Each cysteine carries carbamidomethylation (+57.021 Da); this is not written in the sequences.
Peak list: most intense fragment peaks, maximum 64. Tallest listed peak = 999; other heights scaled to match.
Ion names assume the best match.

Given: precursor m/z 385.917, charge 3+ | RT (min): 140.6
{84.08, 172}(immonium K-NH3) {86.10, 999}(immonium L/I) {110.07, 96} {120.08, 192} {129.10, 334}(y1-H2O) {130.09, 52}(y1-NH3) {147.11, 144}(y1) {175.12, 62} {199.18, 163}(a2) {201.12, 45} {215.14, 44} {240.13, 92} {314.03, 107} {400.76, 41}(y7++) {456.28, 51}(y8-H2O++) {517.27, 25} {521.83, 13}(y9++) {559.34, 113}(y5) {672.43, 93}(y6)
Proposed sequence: LIEKIAELVK (prob. 0.99)
Modified residues: none | Chemical formula: C54H98N12O15 | Calculated monoisotopic mass: 1154.7275 Da | Source protein: DNA gyrase subunit A (gyrA, Q88M08) | Location: 274-283 | Neutral mass: 1154.729 Da | Residues whose order the peaks leave open: I2-E3, A6-V9

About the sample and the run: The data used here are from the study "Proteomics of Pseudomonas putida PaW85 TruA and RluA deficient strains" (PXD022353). Organism: Pseudomonas putida KT2440. Digest: trypsin. MS/MS acquired on LTQ Orbitrap XL.